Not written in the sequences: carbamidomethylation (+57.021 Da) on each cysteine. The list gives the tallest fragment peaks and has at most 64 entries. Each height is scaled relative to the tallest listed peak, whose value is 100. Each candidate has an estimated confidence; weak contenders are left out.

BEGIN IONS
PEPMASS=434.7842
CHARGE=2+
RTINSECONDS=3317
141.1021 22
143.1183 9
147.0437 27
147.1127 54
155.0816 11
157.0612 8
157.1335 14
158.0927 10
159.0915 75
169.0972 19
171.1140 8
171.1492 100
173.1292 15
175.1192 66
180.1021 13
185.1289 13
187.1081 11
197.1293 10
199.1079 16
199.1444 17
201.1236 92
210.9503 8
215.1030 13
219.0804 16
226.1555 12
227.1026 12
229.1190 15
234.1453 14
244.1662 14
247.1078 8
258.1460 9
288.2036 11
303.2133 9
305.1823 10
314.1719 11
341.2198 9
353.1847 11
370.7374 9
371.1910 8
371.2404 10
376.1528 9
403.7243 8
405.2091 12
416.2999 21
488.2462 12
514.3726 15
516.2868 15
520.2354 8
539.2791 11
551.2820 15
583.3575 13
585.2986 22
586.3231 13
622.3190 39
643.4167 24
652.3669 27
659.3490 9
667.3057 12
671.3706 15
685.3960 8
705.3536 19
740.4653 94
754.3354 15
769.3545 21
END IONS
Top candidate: KPELILR - more likely than not, 70% / KPEIILR - less likely, 25%
These differ only by I and L, which have the same mass.
Precursor neutral mass: 867.554 Da
Ions assigned (first sequence):
y1-NH3: 158.0927
y1: 175.1192
b2: 226.1555
y2: 288.2036
y6++: 370.7374
y4: 514.3726
y5: 643.4167
y6: 740.4653

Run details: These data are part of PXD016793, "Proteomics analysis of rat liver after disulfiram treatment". Sample origin: Rattus norvegicus. Conditions of this sample: strain: Sprague-Dawley; material: liver; treatment: none (standard diet alone); dose: 0 mg/kg body weight; medium: standard diet; time: 12 weeks. The protease here was trypsin. Setup: Q Exactive, HCD.